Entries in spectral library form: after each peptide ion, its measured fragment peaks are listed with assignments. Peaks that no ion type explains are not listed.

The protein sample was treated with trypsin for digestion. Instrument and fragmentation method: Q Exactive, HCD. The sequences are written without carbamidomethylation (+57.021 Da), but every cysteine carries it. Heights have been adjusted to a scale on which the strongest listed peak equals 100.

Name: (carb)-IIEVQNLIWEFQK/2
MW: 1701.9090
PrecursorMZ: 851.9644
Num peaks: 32
120.081 26 immonium F
129.102 92 a1
130.086 11 y1-NH3
147.113 21 y1
157.097 82 b1
159.092 9 immonium W
199.181 17 LI-CO internal
215.139 18 IE-CO internal
227.175 17 LI internal
228.134 23 VQ internal
243.109 14 QN internal
243.134 76 IE internal
257.161 16 y2-H2O
258.145 28 y2-NH3
270.181 100 b2
275.171 19 y2
276.134 19 FQ internal
316.129 23 WE internal
341.218 10 NLI internal
342.177 13 VQN internal
342.203 9 IEV internal
356.193 19 QNL internal
399.224 91 b3
422.240 50 y3
498.292 21 b4
533.272 13 y4-H2O
551.283 36 y4
737.362 53 y5
740.397 9 b6
963.531 8 y7
1077.573 12 y8
1188.607 9 y9-NH3
P(correct): 0.90

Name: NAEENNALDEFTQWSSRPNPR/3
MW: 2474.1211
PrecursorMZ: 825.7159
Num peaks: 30
173.092 10 AE-CO internal
175.119 11 y1
186.087 100 b2
201.087 14 AE internal
229.093 12 NN internal
241.082 19 EE-H2O internal
255.145 12 y2-NH3
259.093 15 EE internal
272.172 20 y2
297.120 6 b3-H2O
298.104 18 b3-NH3
300.131 8 NNA internal
315.130 43 b3
444.172 6 b4
483.268 26 y4
540.204 8 b5-H2O
688.347 17 y11(2+)
743.862 7 y12-H2O(2+)
744.364 7 y12-H2O(2+)+i
752.869 41 y12(2+)
796.406 12 y7-NH3
810.382 29 y13(2+)
866.925 30 y14(2+)
902.444 23 y15(2+)
959.465 11 y16(2+)
982.488 9 y8-NH3
1016.487 17 y17(2+)
1081.009 16 y18(2+)
1137.024 9 y19-NH3(2+)
1145.530 14 y19(2+)
P(correct): 0.99